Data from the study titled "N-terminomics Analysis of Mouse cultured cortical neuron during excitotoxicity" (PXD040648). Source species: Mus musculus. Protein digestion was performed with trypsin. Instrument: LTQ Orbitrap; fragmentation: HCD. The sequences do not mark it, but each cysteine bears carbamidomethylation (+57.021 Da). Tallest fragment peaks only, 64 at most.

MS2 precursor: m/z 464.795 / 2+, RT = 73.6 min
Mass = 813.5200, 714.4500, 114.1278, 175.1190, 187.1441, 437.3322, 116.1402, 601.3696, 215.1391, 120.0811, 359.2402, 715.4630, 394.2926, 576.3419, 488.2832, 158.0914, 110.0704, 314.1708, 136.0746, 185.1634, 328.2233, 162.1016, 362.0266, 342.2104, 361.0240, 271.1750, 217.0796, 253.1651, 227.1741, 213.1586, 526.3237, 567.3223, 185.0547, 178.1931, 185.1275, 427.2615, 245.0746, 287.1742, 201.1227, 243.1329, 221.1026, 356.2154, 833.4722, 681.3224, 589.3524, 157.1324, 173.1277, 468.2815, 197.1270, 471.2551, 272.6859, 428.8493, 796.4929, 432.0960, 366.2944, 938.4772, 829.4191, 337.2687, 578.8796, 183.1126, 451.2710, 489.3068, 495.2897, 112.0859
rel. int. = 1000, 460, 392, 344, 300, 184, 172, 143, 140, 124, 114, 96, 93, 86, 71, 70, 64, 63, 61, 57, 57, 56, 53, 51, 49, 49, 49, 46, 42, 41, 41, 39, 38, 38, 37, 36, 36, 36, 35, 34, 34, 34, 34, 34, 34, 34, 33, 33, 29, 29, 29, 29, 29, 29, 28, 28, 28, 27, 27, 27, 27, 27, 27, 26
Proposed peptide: (me2)-SVLLEAIR 90%
Molecular formula: C42H77N11O12; Explained intensity: 58%
Fragment matches:
175.1190	y1
359.2402	y3
488.2832	y4
601.3696	y5
714.4500	y6
813.5200	y7
215.1391	b2
328.2233	b3
158.0914	y1-NH3
271.1750	y2-NH3
342.2104	y3-NH3
471.2551	y4-NH3
796.4929	y7-NH3
197.1270	b2-H2O
187.1441	a2
157.1324	int AI-CO
185.1275	int AI
185.1634	int VL-CO
213.1586	int VL
227.1741	int LL
243.1329	int LE
314.1708	int LEA
356.2154	int LLE
112.0859	imm(R-NH3)